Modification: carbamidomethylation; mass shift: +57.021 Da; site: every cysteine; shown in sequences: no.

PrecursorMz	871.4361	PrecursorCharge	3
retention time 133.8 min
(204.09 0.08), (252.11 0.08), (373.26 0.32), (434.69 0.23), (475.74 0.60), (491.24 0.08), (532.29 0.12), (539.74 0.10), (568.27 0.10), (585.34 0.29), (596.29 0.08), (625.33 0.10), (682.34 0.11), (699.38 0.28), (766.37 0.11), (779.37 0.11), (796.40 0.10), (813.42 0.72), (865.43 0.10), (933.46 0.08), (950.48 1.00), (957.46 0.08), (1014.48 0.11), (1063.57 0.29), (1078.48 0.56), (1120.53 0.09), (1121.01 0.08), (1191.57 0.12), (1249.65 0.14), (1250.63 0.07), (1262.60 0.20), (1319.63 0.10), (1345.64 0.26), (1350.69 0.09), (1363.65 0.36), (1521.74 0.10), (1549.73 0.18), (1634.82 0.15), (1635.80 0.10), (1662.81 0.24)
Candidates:
- (pyro)-QVPEGREPSDLATWIHNNPDVVR: 99%
Modified residues: cyclisation to pyroglutamate on the N-terminus | Calculated mass: 2611.2779 Da | Precursor mass error: +3.3 ppm | Explained intensity: 90% | Cleavages seen: 11 of 22 | Species: Caenorhabditis elegans | Observed mass: 2611.286 Da | Residues whose order the peaks leave open: Q1-E7, P8-D10, P19-D20, V21-R23
Ion assignments: y8 950.48; y7 813.42; y8 2+ 475.74; b10 1078.48; b13 1363.65; y3 373.26; y9 1063.57; y5 585.34; y6 699.38; b13-H2O 1345.64; b15 1662.81; b12 1262.60; b14 1549.73; a15 1634.82; y10 1249.65; b11 1191.57; y9 2+ 532.29; b14-H2O 2+ 766.37; b13 2+ 682.34; b7 779.37; b18 2+ 1014.48; b10 2+ 539.74; y10 2+ 625.33; y7-NH3 796.40; a14 1521.74; parent-H2O 3+ 865.43; y11 1350.69; b20 2+ 1120.53; b11 2+ 596.29; int. HN 252.11; y8-NH3 933.46; b17 2+ 957.46

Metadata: The study covers Caenorhabditis elegans and Homo sapiens. The peptides result from digestion with trypsin. Which instrument and fragmentation? Q Exactive HF and HCD.